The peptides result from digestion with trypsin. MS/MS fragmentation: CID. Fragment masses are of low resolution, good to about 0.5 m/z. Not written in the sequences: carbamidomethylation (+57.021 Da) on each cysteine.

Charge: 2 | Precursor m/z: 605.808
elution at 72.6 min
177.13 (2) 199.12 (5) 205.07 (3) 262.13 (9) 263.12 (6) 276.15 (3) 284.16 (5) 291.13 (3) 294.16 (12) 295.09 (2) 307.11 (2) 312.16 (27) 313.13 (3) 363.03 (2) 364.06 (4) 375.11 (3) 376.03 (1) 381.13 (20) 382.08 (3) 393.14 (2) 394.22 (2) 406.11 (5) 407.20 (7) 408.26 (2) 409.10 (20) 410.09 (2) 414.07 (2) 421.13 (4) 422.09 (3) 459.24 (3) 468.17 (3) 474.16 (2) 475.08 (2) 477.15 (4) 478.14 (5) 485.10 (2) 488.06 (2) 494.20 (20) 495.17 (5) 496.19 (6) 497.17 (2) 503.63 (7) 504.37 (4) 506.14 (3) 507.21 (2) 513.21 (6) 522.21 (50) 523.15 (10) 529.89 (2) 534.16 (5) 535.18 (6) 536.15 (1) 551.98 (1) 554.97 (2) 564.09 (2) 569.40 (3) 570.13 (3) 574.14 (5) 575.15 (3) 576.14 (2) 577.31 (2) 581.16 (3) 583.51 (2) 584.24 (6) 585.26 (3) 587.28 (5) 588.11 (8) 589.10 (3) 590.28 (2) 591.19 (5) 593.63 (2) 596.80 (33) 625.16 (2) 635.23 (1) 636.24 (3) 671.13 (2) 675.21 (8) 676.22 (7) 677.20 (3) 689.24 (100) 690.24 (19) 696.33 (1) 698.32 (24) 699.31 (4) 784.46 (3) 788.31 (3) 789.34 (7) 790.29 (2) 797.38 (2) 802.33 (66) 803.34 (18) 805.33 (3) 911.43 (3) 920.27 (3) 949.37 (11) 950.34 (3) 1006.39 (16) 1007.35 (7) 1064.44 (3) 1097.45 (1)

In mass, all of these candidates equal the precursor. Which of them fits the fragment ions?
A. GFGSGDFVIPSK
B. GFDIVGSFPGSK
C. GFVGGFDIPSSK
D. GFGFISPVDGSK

D
In terms of matched b and y ions, the counts are 11 for A, 11 for B, 5 for C and 16 for D.

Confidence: 99%
Fragment assignments: 291.13: y3+, 406.11: y4+, 689.24: y7+, 802.33: y8+, 949.37: y9+, 1006.39: y10+, 205.07: b2+, 262.13: b3+, 409.10: b4+, 522.21: b5+, 805.33: b8+, 920.27: b9+, 1064.44: b11+, 584.24: y6-H2O+, 591.19: b6-H2O+, 381.13: a4+, 494.20: a5+, 596.80: parent-H2O++, 410.09: b4+ 13C, 523.15: b5+ 13C, 690.24: y7+ 13C, 803.34: y8+ 13C, 950.34: y9+ 13C, 1007.35: y10+ 13C